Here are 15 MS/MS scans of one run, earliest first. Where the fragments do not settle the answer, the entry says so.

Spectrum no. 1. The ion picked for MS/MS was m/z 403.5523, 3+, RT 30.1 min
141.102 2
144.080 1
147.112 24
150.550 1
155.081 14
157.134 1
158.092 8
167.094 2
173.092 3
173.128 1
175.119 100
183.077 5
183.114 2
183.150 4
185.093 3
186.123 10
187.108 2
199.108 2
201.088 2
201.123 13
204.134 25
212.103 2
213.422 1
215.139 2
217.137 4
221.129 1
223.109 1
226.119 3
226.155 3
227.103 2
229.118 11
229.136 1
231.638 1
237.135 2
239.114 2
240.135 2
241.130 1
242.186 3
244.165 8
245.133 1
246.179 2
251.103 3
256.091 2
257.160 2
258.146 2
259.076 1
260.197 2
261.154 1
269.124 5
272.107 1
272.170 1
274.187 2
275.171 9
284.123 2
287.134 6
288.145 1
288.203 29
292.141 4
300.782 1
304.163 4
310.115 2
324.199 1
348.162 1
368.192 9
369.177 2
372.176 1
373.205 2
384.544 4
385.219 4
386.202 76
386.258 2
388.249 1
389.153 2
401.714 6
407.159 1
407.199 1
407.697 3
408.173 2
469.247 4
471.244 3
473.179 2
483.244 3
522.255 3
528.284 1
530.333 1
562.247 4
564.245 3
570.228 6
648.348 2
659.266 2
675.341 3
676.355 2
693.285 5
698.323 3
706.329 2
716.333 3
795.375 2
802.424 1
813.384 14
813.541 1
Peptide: GPLKPH[Carbamidomethyl]DYPK
Match confidence: likely, 75%
Could also be: none in contention
Fragment matches: y1 (147.112); y2 (244.165); y4 (522.255); y5 (716.333); y6 (813.384); y6 2+ (407.199); y7 2+ (471.244); y9 3+ (384.544); b2 (155.081); b7 (802.424); b7 2+ (401.714); b8 2+ (483.244); y2-H2O (226.155); y5-H2O (698.323); y6-H2O (795.375)

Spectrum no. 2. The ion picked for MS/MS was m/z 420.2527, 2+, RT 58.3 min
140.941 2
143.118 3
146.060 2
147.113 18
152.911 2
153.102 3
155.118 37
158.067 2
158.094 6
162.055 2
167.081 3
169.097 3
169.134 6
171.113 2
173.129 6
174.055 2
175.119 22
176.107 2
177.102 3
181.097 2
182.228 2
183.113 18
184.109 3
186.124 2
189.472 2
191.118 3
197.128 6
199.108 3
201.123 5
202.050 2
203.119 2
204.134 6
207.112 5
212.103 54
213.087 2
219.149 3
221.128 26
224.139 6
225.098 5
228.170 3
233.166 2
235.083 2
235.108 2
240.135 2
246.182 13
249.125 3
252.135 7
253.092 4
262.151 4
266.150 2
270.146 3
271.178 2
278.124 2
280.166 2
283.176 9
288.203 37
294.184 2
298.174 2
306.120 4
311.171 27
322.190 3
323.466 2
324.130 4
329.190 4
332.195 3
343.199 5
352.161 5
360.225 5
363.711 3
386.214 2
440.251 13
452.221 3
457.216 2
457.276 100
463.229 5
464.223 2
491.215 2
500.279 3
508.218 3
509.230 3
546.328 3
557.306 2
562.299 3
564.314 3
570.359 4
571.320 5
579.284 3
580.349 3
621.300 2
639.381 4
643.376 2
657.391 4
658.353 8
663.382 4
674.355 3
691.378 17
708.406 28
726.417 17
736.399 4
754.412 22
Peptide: IS[Dehydrated]SLPNVK
Match confidence: likely, 70%
Could also be: ISS[Dehydrated]LPNVK [long shot, 20%]
Localization is not certain.
Fragment matches (first sequence): y1 (147.113); y2 (246.182); y3 (360.225); y4 (457.276); y5 (570.359); y6 (657.391); y7 (726.417); y7 2+ (363.711); b2 (183.113); b3 (270.146); y2-H2O (228.170); y3-NH3 (343.199); y4-NH3 (440.251); y6-H2O (639.381); y7-H2O (708.406); b3-H2O (252.135); a2 (155.118); int(SLP-H2O) (280.166); int(SLP) (298.174); int(PNV) (311.171)

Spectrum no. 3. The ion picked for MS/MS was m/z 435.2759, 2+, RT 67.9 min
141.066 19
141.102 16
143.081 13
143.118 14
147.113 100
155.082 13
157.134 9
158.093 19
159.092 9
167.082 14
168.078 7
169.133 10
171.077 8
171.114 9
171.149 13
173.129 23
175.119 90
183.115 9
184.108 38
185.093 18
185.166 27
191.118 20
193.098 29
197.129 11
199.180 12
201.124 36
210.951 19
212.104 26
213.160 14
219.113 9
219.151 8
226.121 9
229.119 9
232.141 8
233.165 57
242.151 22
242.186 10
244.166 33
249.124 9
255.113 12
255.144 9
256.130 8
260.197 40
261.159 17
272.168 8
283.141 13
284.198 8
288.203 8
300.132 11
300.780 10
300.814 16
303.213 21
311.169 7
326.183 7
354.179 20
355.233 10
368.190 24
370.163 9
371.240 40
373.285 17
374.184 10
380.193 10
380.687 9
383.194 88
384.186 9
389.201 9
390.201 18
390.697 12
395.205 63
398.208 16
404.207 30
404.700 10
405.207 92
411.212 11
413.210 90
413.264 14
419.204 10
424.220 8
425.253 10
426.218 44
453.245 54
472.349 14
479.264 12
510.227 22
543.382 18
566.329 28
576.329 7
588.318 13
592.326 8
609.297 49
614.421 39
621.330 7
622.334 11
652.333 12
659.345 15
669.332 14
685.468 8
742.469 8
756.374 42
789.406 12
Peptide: T[Dehydrated]TAAAVILK
Match confidence: toss-up, 50%
Could also be: TT[Dehydrated]AAAVILK [toss-up, 40%]
Localization is not certain.
Fragment matches (first sequence): y1 (147.113); y2 (260.197); y3 (373.285); y4 (472.349); y5 (543.382); y6 (614.421); y7 (685.468); b2 (185.093); b3 (256.130); b5 (398.208); y2-H2O (242.186); b2-H2O (167.082); b5-H2O (380.193); b6-H2O (479.264)

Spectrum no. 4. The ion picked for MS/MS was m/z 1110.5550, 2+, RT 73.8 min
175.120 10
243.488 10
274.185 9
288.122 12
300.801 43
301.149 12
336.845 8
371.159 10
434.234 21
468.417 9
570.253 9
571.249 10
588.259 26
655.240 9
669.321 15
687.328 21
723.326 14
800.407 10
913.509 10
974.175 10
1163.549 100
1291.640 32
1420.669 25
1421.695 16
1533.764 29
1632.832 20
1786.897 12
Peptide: SEATQAVLEKPETLSSDASTR
Match confidence: very likely, 90%
Could also be: none in contention
Modifications: none
Calculated monoisotopic mass: 2219.0917 Da
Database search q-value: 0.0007
Peptide ends: one end was not made by the enzyme
Fragment matches: y1 (175.120); y4 (434.234); y7 (723.326); y11 (1163.549); y12 (1291.640); y13 (1420.669); y14 (1533.764); y15 (1632.832); b3 (288.122); b6 (588.259); b7 (687.328); b8 (800.407); b17 (1786.897); b4-H2O (371.159); b6-H2O (570.253); b7-H2O (669.321); int(ATQ) (301.149)

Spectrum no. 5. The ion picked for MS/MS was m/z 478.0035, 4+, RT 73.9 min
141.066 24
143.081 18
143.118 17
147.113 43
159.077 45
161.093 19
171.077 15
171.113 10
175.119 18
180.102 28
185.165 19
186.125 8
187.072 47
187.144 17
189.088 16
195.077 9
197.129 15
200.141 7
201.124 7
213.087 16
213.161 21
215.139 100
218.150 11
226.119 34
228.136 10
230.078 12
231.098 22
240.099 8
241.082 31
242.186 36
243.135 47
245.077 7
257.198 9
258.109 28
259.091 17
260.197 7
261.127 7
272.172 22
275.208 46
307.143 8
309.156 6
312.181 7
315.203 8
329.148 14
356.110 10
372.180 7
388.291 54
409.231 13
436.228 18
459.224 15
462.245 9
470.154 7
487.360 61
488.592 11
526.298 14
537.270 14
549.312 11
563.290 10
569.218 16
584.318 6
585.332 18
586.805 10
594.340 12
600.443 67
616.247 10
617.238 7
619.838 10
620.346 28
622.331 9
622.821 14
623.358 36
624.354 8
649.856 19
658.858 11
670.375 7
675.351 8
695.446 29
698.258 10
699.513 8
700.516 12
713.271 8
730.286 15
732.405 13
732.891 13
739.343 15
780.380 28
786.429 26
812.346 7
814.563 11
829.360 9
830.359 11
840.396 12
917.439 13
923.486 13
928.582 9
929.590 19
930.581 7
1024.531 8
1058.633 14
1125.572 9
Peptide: STSAVPQITTHYTIHPR
Match confidence: near certain, 99%
Could also be: none in contention
Modifications: none
Calculated monoisotopic mass: 1907.9854 Da
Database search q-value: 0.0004
Peptide ends: one end was not made by the enzyme
Fragment matches: y1 (175.119); y2 (272.172); y3 (409.231); y5 (623.358); y5 2+ (312.181); y6 (786.429); y7 (923.486); y7 2+ (462.245); y8 (1024.531); y9 (1125.572); y9 2+ (563.290); y10 2+ (619.838); y12 2+ (732.405); y12 3+ (488.592); b2 (189.088); y11-NH3 2+ (675.351); b2-H2O (171.077); b3-H2O (258.109); b4-H2O (329.148); a2 (161.093)

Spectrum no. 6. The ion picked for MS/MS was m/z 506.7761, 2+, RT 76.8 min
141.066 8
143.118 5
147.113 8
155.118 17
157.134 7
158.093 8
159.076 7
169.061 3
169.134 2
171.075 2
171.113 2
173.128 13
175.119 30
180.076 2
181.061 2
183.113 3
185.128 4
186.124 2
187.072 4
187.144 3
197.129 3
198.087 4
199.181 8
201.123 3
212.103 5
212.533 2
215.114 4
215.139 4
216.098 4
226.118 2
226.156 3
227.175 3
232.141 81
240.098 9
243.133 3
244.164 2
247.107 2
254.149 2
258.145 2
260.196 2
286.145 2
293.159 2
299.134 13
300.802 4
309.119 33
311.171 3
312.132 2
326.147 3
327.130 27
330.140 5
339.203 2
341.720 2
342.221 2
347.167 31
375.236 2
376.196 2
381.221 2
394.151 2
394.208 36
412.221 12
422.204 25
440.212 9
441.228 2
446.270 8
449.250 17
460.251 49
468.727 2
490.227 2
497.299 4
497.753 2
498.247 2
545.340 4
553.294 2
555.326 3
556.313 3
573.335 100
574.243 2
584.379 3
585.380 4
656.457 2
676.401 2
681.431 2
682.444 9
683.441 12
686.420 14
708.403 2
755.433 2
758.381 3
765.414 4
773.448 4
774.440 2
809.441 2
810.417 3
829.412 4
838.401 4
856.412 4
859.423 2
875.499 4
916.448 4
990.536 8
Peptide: [Glu->pyro-Glu]-EGASILLDGR
Match confidence: likely, 70%
Could also be: none in contention
Fragment matches: y1 (175.119); y2 (232.141); y3 (347.167); y4 (460.251); y5 (573.335); y6 (686.420); y7 (773.448); b2 (169.061); b3 (240.098); b4 (327.130); b5 (440.212); b6 (553.294); y1-NH3 (158.093); y2-NH3 (215.114); y3-NH3 (330.140); y5-H2O (555.326); y5-NH3 (556.313); b4-H2O (309.119); b5-H2O (422.204); a2 (141.066); a3 (212.103); a4 (299.134); a5 (412.221); int(AS) (159.076); int(SI-CO) (173.128); int(SI-H2O) (183.113); int(GAS-H2O) (198.087); int(IL-CO) (199.181); int(SI) (201.123); int(GAS) (216.098); int(IL) (227.175)

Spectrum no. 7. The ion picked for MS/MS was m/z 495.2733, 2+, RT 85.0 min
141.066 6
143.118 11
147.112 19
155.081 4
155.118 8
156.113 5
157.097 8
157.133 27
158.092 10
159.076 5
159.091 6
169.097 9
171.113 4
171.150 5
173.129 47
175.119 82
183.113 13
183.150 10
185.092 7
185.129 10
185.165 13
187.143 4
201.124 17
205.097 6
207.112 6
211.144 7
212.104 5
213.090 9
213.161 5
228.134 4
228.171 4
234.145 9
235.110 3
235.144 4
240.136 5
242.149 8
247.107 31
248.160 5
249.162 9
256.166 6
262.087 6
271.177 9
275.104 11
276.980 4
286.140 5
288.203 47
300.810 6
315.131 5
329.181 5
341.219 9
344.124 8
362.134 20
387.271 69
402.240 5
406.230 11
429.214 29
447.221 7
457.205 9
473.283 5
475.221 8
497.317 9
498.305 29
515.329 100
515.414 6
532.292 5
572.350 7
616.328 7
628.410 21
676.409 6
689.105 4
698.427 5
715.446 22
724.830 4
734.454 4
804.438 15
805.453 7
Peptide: [Glu->pyro-Glu]-EYSLQVLR
Match confidence: likely, 75%
Could also be: none in contention
Fragment matches: y1 (175.119); y2 (288.203); y3 (387.271); y4 (515.329); y5 (628.410); y6 (715.446); b2 (275.104); b3 (362.134); b4 (475.221); y1-NH3 (158.092); y2-NH3 (271.177); y4-H2O (497.317); y4-NH3 (498.305); b3-H2O (344.124); b4-H2O (457.205); a2 (247.107); a4 (447.221); int(SL-CO) (173.129); int(SL-H2O) (183.113); int(VL-CO) (185.165); int(SL) (201.124); int(VL) (213.161); int(QV) (228.134); int(LQ) (242.149); int(SLQ) (329.181); int(LQV) (341.219)

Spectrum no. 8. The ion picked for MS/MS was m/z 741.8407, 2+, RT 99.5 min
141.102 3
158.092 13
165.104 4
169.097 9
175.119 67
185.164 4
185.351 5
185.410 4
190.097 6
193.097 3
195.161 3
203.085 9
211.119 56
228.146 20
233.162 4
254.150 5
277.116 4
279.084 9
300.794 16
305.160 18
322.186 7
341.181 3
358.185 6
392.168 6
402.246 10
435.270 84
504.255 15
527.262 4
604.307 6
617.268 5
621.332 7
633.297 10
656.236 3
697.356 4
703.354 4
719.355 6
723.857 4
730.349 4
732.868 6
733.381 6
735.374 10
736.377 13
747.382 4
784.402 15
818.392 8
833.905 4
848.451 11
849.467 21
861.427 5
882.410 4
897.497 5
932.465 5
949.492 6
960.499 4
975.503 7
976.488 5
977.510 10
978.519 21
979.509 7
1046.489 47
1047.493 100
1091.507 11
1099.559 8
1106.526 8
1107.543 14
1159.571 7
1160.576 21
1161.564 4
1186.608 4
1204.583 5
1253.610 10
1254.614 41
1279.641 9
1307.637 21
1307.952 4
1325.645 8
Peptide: M[Oxidation]MLSWDVSN[Deamidated]GVAR
Match confidence: long shot, 25%
Could also be: MM[Oxidation]LSWDVSN[Deamidated]GVAR [long shot, 15%]
Localization is not certain.
Fragment matches (first sequence): y1 (175.119); y4 (402.246); y6 (604.307); y8 (818.392); y10 (1091.507); y11 (1204.583); b2 (279.084); b3 (392.168); y1-NH3 (158.092); y2-H2O (228.146); y11-H2O (1186.608)

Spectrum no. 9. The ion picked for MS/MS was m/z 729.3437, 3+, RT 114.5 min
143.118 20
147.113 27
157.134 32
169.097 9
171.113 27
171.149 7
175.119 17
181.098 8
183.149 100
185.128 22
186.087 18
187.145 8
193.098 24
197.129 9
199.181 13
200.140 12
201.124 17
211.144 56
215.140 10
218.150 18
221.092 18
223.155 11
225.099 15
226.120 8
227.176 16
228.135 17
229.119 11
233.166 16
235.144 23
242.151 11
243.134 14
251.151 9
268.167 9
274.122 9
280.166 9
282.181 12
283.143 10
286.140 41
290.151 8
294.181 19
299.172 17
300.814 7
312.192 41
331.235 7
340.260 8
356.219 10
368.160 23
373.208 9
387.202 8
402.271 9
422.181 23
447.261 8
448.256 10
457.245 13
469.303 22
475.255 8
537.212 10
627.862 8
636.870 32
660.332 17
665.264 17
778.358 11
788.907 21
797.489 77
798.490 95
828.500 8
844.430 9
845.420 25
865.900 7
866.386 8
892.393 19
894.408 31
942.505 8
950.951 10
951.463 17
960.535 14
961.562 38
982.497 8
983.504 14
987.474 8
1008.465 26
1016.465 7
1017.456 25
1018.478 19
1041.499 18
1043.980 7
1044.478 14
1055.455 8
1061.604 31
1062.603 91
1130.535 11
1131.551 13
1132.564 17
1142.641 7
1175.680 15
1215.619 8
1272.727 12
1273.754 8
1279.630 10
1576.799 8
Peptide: no peptide assigned

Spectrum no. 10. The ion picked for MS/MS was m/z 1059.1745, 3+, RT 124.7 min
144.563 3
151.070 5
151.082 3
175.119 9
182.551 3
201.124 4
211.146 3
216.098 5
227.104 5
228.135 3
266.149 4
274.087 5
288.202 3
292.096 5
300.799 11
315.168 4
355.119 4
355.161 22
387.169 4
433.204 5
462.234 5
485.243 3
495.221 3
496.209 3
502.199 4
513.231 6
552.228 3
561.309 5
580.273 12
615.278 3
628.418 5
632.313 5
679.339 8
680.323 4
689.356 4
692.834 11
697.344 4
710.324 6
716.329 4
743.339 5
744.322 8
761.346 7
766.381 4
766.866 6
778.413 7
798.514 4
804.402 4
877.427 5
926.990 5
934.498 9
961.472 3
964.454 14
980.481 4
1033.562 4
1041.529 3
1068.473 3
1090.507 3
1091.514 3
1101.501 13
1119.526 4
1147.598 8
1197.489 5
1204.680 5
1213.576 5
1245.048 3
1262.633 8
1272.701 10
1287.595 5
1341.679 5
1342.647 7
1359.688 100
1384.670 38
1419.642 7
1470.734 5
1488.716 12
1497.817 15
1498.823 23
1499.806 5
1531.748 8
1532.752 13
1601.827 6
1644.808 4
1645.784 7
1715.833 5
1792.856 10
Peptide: SGAVFVVFVAGDDEQSTQM[Oxidation]AASWEDEKVR as its M+1 isotope
Match confidence: toss-up, 55%
Could also be: none in contention
Fragment matches: y1 (175.119); y7 (961.472); y9 (1119.526); b3 (216.098); b4 (315.168); b5 (462.234); b6 (561.309)

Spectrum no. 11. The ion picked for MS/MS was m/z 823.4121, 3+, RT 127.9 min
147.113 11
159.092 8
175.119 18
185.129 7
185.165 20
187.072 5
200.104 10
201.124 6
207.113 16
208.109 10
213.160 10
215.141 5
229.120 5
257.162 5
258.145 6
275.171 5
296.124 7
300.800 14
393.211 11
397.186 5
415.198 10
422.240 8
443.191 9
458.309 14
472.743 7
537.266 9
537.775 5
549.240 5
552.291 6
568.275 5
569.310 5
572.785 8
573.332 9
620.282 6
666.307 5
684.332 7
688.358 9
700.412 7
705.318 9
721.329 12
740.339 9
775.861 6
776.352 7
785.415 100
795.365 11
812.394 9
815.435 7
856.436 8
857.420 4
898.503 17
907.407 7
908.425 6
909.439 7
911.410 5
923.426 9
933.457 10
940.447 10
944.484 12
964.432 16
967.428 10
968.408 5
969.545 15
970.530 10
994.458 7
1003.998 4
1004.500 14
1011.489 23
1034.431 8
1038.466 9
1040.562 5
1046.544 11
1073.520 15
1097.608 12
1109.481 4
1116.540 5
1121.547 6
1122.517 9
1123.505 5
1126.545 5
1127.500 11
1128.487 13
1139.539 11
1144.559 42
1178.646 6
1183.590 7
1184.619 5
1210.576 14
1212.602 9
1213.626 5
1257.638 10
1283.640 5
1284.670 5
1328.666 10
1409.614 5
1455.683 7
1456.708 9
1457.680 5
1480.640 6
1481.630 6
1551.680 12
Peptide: RPAVYIDEEALAQAQQDFFQK as its M+1 isotope
Match confidence: near certain, 99%
Could also be: none in contention
Modifications: none
Calculated monoisotopic mass: 2466.2179 Da
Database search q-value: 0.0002
Fragment matches: y1 (147.113); y2 (275.171); y3 (422.240); y4 (569.310); y5 (684.332); y6 (812.394); y7 (940.447); y8 (1011.489); y9 (1139.539); y10 (1210.576); b6 (700.412); b7 (815.435); b8 (944.484); b8 2+ (472.743); b9 (1073.520); b9 2+ (537.266); b10 (1144.559); b10 2+ (572.785); b11 (1257.638); b12 (1328.666); y2-H2O (257.162); y2-NH3 (258.145); y4-NH3 (552.291); y6-NH3 (795.365); y7-NH3 (923.426); y8-NH3 (994.458); y9-H2O (1121.547); y9-NH3 (1122.517); b10-H2O (1126.545)

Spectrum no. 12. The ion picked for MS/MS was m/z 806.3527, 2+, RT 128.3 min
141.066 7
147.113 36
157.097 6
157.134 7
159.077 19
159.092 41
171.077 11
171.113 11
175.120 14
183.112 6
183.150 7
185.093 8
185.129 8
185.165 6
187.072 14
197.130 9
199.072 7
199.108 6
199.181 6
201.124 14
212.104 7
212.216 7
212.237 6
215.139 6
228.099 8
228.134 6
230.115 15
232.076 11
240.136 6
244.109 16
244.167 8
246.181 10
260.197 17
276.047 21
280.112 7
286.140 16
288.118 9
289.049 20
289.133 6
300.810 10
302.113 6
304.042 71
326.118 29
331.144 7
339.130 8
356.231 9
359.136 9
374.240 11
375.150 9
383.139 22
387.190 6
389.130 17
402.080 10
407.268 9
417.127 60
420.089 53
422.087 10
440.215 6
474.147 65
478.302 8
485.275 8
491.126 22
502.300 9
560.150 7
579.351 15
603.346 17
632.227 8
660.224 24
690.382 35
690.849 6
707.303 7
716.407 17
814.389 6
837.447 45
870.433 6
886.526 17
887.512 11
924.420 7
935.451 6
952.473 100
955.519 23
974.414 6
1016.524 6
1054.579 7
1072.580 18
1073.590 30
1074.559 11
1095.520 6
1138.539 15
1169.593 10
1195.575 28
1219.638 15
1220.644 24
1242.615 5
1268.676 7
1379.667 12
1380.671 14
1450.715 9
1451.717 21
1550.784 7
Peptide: C[Pyro-carbamidomethyl]C[Carbamidomethyl]LGWDFSTQQVK
Match confidence: very likely, 90%
Could also be: none in contention
Modifications: cyclised carbamidomethylation on C1 and carbamidomethylation on C2
Calculated monoisotopic mass: 1610.6857 Da
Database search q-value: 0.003
Fragment matches: y1 (147.113); y2 (246.181); y3 (374.240); y4 (502.300); y5 (603.346); y6 (690.382); y7 (837.447); y8 (952.473); y10 (1195.575); b2 (304.042); b3 (417.127); b4 (474.147); b5 (660.224); y3-H2O (356.231); y4-NH3 (485.275); y8-NH3 (935.451); a2 (276.047); a3 (389.130); int(LG) (171.113); int(TQ-H2O) (212.104); int(QV) (228.134); int(TQ) (230.115); int(GW) (244.109); int(WD) (302.113); int(C[Carbamidomethyl]LG) (331.144); int(GWD) (359.136); imm(W) (159.092)

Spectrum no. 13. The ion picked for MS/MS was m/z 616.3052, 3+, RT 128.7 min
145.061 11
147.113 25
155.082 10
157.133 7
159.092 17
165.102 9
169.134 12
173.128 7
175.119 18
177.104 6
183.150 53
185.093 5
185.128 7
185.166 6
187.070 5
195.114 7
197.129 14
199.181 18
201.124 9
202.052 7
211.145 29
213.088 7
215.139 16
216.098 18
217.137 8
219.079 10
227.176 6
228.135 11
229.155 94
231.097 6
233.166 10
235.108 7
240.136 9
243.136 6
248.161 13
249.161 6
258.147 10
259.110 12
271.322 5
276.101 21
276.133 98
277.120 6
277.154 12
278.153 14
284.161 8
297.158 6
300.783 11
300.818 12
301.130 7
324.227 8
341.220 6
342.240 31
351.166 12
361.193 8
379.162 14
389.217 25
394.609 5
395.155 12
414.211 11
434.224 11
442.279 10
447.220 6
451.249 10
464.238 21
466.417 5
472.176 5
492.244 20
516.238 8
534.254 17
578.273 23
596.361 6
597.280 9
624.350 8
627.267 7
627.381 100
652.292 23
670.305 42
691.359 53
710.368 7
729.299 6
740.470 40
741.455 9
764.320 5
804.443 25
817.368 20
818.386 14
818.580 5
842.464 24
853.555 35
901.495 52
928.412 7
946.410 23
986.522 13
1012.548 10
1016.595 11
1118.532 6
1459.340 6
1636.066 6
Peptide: [Glu->pyro-Glu]-EATEKEFEPLLNWMK
Match confidence: likely, 70%
Could also be: none in contention
Fragment matches: y1 (147.113); y2 (278.153); y4 (578.273); y5 (691.359); y6 (804.443); y7 (901.495); y7 2+ (451.249); b6 (670.305); b7 (817.368); b8 (946.410); b4-H2O (395.155); b6-H2O (652.292); b8-H2O (928.412); a2 (155.082); int(PLL) (324.227); int(LLN) (341.220); int(LNW) (414.211); int(EKEF) (534.254); int(PLLNW) (624.350); imm(W) (159.092)

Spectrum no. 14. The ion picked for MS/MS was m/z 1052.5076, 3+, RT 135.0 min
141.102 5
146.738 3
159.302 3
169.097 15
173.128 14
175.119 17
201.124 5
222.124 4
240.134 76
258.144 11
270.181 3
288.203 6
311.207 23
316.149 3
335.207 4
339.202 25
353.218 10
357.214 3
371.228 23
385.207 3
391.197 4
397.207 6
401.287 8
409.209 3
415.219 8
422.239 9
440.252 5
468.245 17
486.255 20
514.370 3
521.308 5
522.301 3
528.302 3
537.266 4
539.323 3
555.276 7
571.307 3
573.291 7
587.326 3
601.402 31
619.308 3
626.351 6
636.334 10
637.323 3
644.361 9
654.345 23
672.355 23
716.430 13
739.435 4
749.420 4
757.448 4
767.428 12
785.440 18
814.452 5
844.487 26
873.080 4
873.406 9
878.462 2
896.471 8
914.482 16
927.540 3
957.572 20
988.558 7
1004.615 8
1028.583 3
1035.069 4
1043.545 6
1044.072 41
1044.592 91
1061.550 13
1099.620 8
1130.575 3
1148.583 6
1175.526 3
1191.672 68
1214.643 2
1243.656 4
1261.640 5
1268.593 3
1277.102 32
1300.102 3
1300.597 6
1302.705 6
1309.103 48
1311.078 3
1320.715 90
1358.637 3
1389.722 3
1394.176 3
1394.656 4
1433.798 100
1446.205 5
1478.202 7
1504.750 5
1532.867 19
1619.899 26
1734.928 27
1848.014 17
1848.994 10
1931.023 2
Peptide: TVPAAVPGIC[Carbamidomethyl]FLSGGM[Oxidation]SEEDATLNLNAINR, carrying a sodium ion in place of a proton (+21.982 Da) at an undetermined site
Match confidence: toss-up, 40%
Could also be: none in contention
Fragment matches: y1 (175.119); y5 (587.326); y7 (814.452); y8 (927.540); y9 (1028.583); y10 (1099.620); y11 (1214.643); y12 2+ (672.355); y21 2+ (1175.526); y24 2+ (1309.103); y25 2+ (1358.637); y28 2+ (1478.202); b2 (201.124); b5 (440.252); b6 (539.323); y24-CH4SO 2+ (1277.102); y24-H2O 2+ (1300.102); y24-NH3 2+ (1300.597); y28-CH4SO 2+ (1446.205); b5-H2O (422.239); b6-H2O (521.308); a2 (173.128); a3 (270.181)

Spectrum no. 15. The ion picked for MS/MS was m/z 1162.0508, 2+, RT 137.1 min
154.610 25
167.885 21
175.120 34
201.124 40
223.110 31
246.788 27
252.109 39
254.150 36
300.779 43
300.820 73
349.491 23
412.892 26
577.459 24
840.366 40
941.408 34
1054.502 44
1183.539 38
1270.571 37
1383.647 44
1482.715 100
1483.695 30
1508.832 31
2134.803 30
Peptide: HNPQSEFTLESLVATVTDMFG
Match confidence: very likely, 90%
Could also be: none in contention
Modifications: none
Calculated monoisotopic mass: 2322.0838 Da
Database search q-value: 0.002
Peptide ends: one end was not made by the enzyme
Fragment matches: y2 (223.110); b2 (252.109); b7 (840.366); b8 (941.408); b9 (1054.502); b10 (1183.539); b11 (1270.571); b12 (1383.647); b13 (1482.715); int(SL) (201.124)

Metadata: Organism(s): Rattus norvegicus. Sample details: strain: Sprague-Dawley; material: liver; treatment: none (standard diet alone); dose: 0 mg/kg body weight; medium: standard diet; time: 12 weeks. Enzymatic digestion was performed using trypsin. Instrument: Q Exactive (fragmentation by HCD).